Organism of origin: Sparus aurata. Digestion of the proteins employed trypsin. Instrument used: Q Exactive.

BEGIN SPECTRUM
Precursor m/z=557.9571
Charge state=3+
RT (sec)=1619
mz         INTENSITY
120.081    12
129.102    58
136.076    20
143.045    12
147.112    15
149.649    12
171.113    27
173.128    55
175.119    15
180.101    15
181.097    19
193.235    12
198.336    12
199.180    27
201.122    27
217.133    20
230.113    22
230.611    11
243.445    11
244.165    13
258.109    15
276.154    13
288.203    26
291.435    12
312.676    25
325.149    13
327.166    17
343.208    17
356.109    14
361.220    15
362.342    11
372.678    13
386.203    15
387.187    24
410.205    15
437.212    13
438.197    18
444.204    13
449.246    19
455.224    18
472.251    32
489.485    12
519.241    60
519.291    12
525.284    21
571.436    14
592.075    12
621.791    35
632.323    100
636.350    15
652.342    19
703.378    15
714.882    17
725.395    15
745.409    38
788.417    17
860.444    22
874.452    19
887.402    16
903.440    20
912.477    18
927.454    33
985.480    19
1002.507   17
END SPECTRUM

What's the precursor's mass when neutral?
Subtract 1.00728 from the m/z and multiply the result by 3: 1670.849 Da.

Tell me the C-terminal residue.
The residue is lysine (K).

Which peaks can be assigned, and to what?
y1 +K at 147.112, y2 +E at 276.154, y4 +DQ at 519.241, y5 +I at 632.323, y6 +I at 745.409, y7 +E at 874.452, y8 +Q at 1002.507, b4 at 472.251, b8 at 927.454, y1-H2O at 129.102, y3-H2O at 386.203, y3-NH3 at 387.187, y8-NH3 at 985.480, b3-NH3 at 327.166, b4-NH3 at 455.224, b6-H2O at 652.342

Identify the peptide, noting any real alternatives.
KNTQPTQEIIDQEK
ID confidence: confident
Runners-up: none